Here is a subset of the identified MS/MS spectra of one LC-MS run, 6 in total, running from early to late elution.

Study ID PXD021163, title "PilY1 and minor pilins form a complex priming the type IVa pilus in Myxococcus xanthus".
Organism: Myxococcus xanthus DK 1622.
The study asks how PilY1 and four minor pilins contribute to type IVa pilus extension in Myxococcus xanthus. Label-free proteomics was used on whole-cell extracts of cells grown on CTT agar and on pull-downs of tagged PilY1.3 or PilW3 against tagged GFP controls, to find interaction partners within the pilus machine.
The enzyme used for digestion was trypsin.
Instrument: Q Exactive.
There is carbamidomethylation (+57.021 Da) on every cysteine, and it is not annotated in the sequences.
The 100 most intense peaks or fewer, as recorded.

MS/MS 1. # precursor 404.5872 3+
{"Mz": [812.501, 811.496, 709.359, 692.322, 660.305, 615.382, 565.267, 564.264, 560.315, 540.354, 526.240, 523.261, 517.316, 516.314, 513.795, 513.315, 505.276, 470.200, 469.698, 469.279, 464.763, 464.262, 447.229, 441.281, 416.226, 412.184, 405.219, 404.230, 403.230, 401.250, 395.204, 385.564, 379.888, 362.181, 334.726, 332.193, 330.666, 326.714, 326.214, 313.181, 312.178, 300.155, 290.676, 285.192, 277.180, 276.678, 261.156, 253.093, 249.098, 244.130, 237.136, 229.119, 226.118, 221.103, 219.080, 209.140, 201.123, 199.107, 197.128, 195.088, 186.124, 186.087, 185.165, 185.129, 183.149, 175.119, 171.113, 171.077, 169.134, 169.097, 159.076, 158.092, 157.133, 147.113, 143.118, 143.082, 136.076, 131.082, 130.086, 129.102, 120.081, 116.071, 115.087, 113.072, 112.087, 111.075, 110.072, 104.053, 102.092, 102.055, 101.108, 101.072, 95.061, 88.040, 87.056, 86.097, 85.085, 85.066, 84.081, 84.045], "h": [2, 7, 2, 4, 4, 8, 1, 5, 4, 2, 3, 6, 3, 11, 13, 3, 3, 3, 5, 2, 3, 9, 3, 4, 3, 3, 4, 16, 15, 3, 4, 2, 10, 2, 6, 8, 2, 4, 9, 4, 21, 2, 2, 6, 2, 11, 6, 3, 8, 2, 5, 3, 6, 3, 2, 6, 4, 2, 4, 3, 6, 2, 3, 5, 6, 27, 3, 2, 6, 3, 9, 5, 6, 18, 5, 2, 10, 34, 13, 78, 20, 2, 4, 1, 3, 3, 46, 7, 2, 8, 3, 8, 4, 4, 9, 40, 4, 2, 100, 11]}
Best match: KSGKPVVLAANK
Match confidence: very strong
Molecular formula: C54H98N16O15
Monoisotopic mass: 1210.7398 Da
Intensity explained: 41%
Taxon: Myxococcus xanthus
Residues the ladder does not order: K1-K4, P5-V6, L8-A9
Peak annotations: [(147.113, "y1 +K"), (261.156, "y2 +N"), (131.082, "y2^2"), (332.193, "y3 +A"), (516.314, "y5 +LA"), (615.382, "y6 +V"), (401.250, "b4"), (129.102, "y1-H2O"), (130.086, "y1-NH3"), (244.130, "y2-NH3"), (199.107, "b2-NH3"), (290.676, "b6-NH3^2"), (101.108, "a1"), (84.081, "imm. K-NH3"), (86.097, "imm. L/I"), (87.056, "imm. N"), (85.085, "imm. K-NH3 13C"), (517.316, "y5 13C")]

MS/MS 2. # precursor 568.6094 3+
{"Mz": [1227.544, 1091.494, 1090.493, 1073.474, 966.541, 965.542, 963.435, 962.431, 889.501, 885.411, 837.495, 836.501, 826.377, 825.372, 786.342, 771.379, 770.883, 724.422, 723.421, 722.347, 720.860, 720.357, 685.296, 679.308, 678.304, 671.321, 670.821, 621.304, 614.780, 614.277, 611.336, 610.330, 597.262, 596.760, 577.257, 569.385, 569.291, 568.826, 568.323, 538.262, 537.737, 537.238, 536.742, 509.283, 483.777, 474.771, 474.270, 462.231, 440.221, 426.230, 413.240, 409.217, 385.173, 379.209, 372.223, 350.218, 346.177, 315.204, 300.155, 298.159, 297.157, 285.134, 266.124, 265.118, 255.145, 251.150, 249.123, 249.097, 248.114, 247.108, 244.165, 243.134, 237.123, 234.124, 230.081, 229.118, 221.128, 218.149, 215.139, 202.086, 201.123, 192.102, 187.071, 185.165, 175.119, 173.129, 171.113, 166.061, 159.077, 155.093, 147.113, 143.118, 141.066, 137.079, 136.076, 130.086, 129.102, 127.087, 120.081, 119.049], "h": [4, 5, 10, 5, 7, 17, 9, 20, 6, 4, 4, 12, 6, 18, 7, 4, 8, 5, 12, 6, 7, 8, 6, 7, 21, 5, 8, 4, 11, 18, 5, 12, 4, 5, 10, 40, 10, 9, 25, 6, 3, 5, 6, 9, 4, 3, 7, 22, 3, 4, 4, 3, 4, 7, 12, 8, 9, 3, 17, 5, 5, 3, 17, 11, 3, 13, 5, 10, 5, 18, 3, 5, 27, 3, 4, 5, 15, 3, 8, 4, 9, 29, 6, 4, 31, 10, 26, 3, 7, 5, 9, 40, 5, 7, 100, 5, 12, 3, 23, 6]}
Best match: YTVLHQHFTDTADR
Match confidence: very strong
Molecular formula: C75H110N22O24
Monoisotopic mass: 1702.8063 Da
Intensity explained: 53%
Taxon: Myxococcus xanthus
Residues the ladder does not order: T11-D13
Peak annotations: [(175.119, "y1 +R"), (462.231, "y4 +TAD"), (577.257, "y5 +D"), (678.304, "y6 +T"), (825.372, "y7 +F"), (962.431, "y8 +H"), (1090.493, "y9 +Q"), (1227.544, "y10 +H"), (614.277, "y10^2"), (670.821, "y11^2 +L"), (720.357, "y12^2 +V"), (770.883, "y13^2 +T"), (265.118, "b2 +YT"), (440.221, "b7^2"), (1073.474, "y9-NH3"), (536.742, "y9-H2O^2"), (247.108, "b2-H2O"), (346.177, "b3-H2O"), (237.123, "a2"), (159.077, "AD-CO internal"), (173.129, "TV-CO internal"), (187.071, "AD internal"), (201.123, "TV internal"), (221.128, "FT-CO internal"), (249.123, "FT internal"), (251.150, "LH internal"), (266.124, "HQ internal"), (285.134, "HF internal"), (350.218, "VLH internal"), (379.209, "LHQ internal"), (120.081, "imm. F"), (136.076, "imm. Y"), (137.079, "imm. Y 13C"), (248.114, "b2-H2O 13C"), (614.780, "y10^2 13C"), (671.321, "y11^2 13C"), (679.308, "y6 13C"), (720.860, "y12^2 13C"), (771.379, "y13^2 13C"), (826.377, "y7 13C"), (963.435, "y8 13C"), (1091.494, "y9 13C")]
Likely interfering peptide: AVELLTHGPAK, 2+, precursor 568.33. Ions: y1 147.113, b2 171.113, y2 218.149, b3 300.155, y3 315.204, y4 372.223, b4 413.240, y5 509.283, y6 610.330, y8 836.501, y9 965.542

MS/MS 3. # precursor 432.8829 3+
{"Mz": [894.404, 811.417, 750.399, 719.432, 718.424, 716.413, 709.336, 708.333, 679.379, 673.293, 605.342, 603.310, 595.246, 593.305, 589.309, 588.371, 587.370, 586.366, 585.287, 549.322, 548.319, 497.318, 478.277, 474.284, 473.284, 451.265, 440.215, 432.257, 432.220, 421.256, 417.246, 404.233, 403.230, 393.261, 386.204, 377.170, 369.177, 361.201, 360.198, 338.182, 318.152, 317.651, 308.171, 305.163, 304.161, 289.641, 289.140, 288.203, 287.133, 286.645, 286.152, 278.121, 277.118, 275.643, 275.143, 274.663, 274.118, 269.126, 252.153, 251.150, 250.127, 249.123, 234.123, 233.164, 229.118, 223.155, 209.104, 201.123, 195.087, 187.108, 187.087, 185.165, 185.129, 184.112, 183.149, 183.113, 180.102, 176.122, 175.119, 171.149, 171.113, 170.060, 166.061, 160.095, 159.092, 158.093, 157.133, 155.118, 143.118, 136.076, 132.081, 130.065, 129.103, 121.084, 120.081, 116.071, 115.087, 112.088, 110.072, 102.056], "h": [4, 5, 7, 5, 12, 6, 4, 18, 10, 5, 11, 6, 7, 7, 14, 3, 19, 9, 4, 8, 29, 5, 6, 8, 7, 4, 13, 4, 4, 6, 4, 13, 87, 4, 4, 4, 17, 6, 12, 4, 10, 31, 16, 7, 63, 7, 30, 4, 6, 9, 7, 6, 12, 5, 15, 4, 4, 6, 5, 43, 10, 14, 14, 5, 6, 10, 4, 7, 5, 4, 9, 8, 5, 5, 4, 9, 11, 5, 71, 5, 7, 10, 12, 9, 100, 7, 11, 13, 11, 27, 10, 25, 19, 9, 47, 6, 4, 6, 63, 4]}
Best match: LHGLGDDWVER
Match confidence: very strong
Molecular formula: C57H85N17O18
Monoisotopic mass: 1295.6258 Da
Intensity explained: 49%
Taxon: Myxococcus xanthus
Residues the ladder does not order: L1-H2
Peak annotations: [(175.119, "y1 +R"), (304.161, "y2 +E"), (403.230, "y3 +V"), (589.309, "y4 +W"), (251.150, "b2 +LH"), (308.171, "b3 +G"), (421.256, "b4 +L"), (478.277, "b5 +G"), (593.305, "b6 +D"), (708.333, "b7 +D"), (894.404, "b8 +W"), (158.093, "y1-NH3"), (286.152, "y2-H2O"), (287.133, "y2-NH3"), (386.204, "y3-NH3"), (286.645, "y4-NH3^2"), (223.155, "a2"), (393.261, "a4"), (143.118, "GL-CO internal"), (171.113, "GL internal"), (195.087, "HG internal"), (201.123, "VE-CO internal"), (229.118, "VE internal"), (102.056, "imm. E"), (110.072, "imm. H"), (112.088, "imm. R-NH3"), (159.092, "imm. W"), (160.095, "imm. W 13C"), (176.122, "y1 13C"), (252.153, "b2 13C"), (305.163, "y2 13C"), (404.233, "y3 13C"), (709.336, "b7 13C")]

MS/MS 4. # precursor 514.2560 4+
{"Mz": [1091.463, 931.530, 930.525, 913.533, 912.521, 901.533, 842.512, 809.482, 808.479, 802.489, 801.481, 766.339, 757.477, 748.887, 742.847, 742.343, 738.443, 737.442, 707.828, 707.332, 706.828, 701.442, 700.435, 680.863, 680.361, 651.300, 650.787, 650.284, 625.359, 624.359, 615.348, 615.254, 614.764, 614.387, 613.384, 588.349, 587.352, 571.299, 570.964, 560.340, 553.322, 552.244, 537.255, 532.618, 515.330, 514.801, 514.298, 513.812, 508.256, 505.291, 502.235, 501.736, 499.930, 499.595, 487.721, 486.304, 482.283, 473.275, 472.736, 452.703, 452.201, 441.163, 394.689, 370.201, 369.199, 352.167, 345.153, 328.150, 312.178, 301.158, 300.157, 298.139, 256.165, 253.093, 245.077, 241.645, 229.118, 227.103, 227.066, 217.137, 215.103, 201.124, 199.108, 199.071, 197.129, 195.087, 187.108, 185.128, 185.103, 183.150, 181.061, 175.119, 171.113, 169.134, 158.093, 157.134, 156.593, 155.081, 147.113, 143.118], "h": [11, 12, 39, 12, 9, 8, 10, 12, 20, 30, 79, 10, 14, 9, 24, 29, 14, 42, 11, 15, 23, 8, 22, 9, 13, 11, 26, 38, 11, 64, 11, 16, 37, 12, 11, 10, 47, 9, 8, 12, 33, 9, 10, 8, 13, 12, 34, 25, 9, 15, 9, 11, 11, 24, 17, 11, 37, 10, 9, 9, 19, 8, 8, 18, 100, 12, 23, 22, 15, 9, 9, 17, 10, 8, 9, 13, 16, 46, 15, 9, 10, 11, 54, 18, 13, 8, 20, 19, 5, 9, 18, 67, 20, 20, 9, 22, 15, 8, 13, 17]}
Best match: EDVDVHDGLEHALAALGHR
Match confidence: very strong
Molecular formula: C87H136N28O30
Monoisotopic mass: 2052.9977 Da
Intensity explained: 51%
Taxon: Myxococcus xanthus
Residues the ladder does not order: E1-D2, D7-E10
Peak annotations: [(175.119, "y1 +R"), (312.178, "y2 +H"), (156.593, "y2^2"), (369.199, "y3 +G"), (185.103, "y3^2"), (482.283, "y4 +L"), (241.645, "y4^2"), (553.322, "y5 +A"), (624.359, "y6 +A"), (737.442, "y7 +L"), (808.479, "y8 +A"), (473.275, "y9^2 +H"), (680.361, "y13^2"), (748.887, "y14^2 +H"), (499.595, "y14^3"), (532.618, "y15^3 +V"), (570.964, "y16^3 +D"), (245.077, "b2 +ED"), (158.093, "y1-NH3"), (227.066, "b2-H2O"), (441.163, "b4-H2O"), (1091.463, "b10-H2O"), (614.764, "b11-H2O^2"), (650.284, "b12-H2O^2"), (706.828, "b13-H2O^2"), (742.343, "b14-H2O^2"), (143.118, "GL-CO internal"), (157.134, "AL-CO internal"), (171.113, "GL internal"), (185.128, "AL internal"), (187.108, "DV-CO internal"), (195.087, "GH internal"), (215.103, "DV internal"), (253.093, "HD internal"), (256.165, "ALA internal"), (300.157, "GLE internal"), (370.201, "y3 13C"), (499.930, "y14^3 13C"), (571.299, "y16^3 13C"), (625.359, "y6 13C"), (650.787, "b12-H2O^2 13C"), (680.863, "y13^2 13C"), (707.332, "b13-H2O^2 13C"), (707.828, "b13-H2O^2 13C2"), (738.443, "y7 13C"), (742.847, "b14-H2O^2 13C"), (809.482, "y8 13C")]

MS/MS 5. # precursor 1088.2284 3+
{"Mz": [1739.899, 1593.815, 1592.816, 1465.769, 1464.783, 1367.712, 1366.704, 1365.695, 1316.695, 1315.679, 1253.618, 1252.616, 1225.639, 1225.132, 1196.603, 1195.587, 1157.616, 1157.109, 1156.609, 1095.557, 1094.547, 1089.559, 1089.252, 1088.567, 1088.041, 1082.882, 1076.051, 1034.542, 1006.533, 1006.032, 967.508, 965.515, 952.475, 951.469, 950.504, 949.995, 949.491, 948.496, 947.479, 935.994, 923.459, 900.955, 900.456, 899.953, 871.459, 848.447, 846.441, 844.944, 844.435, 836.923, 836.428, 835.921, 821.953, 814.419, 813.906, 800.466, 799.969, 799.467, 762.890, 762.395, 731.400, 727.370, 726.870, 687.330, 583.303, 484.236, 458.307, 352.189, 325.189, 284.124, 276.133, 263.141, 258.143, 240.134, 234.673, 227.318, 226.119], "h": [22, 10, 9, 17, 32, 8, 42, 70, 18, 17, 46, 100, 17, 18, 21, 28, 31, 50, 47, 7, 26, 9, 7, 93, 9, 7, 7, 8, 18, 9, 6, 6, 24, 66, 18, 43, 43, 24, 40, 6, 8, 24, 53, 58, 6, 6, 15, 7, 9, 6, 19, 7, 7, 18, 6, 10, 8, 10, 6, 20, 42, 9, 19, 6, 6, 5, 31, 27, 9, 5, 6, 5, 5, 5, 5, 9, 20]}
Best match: WGDGTALLHPPAVHAFQVLGTFTDASDVLAR
Match confidence: very strong
Molecular formula: C149H224N40O43
Monoisotopic mass: 3261.6571 Da
Intensity explained: 73%
Taxon: Myxococcus xanthus
Residues the ladder does not order: W1-L8, P10-V13, A25-D27, V28-R31
Peak annotations: [(458.307, "y4"), (731.400, "y7 +ASD"), (846.441, "y8 +D"), (947.479, "y9 +T"), (1094.547, "y10 +F"), (1195.587, "y11 +T"), (1252.616, "y12 +G"), (1365.695, "y13 +L"), (1464.783, "y14 +V"), (1592.816, "y15 +Q"), (1739.899, "y16 +F"), (1156.609, "y22^2"), (1225.132, "y23^2 +H"), (814.419, "b8"), (951.469, "b9 +H"), (1315.679, "b13"), (726.870, "b14^2 +H"), (762.395, "b15^2 +A"), (835.921, "b16^2 +F"), (899.953, "b17^2 +Q"), (949.491, "b18^2 +V"), (1006.032, "b19^2 +L"), (1034.542, "b20^2 +G"), (1076.051, "b21-H2O^2"), (276.133, "FQ internal"), (727.370, "b14^2 13C"), (762.890, "b15^2 13C"), (900.456, "b17^2 13C"), (900.955, "b17^2 13C2"), (949.995, "b18^2 13C"), (950.504, "b18^2 13C2"), (952.475, "b9 13C"), (1006.533, "b19^2 13C"), (1095.557, "y10 13C"), (1157.109, "y22^2 13C"), (1157.616, "y22^2 13C2"), (1225.639, "y23^2 13C"), (1253.618, "y12 13C"), (1366.704, "y13 13C"), (1367.712, "y13 13C2"), (1593.815, "y15 13C")]

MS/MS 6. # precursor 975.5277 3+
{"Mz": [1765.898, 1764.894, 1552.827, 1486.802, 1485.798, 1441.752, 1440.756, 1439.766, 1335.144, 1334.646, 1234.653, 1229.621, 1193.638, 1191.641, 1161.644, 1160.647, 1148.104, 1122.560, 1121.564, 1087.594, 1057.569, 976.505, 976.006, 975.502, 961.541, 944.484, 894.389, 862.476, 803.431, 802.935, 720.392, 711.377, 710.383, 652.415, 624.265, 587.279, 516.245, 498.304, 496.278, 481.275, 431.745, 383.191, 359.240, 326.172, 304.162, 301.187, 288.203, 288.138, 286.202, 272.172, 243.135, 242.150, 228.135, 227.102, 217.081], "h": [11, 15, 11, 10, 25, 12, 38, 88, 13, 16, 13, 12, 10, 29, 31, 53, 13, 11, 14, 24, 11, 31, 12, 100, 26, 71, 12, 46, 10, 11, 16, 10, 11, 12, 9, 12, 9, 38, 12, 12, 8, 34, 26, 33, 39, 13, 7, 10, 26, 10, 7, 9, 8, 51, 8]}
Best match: HLGALLDAAVAQPEVPLGDLPLFAPDER
Match confidence: strong
Molecular formula: C133H210N34O40
Monoisotopic mass: 2923.5444 Da
Intensity explained: 55%
Taxon: Myxococcus xanthus
Residues the ladder does not order: H1-D7, A11-Q12, P13-V15, P16-L17, G18-D19, P21-F23, P25-D26, E27-R28
Peak annotations: [(304.162, "y2 +ER"), (516.245, "y4 +PD"), (587.279, "y5 +A"), (944.484, "y8 +PLF"), (1057.569, "y9 +L"), (1229.621, "y11 +GD"), (1439.766, "y13 +PL"), (1764.894, "y16 +PEV"), (720.392, "b7"), (862.476, "b9 +AA"), (431.745, "b9^2"), (961.541, "b10 +V"), (481.275, "b10^2"), (1160.647, "b12 +AQ"), (1485.798, "b15 +PEV"), (711.377, "y13-H2O^2"), (1087.594, "b22-NH3^2"), (227.102, "PE internal"), (242.150, "LGA internal"), (326.172, "PEV internal"), (383.191, "PLGD internal"), (496.278, "PLGDL internal"), (1161.644, "b12 13C"), (1486.802, "b15 13C"), (1765.898, "y16 13C")]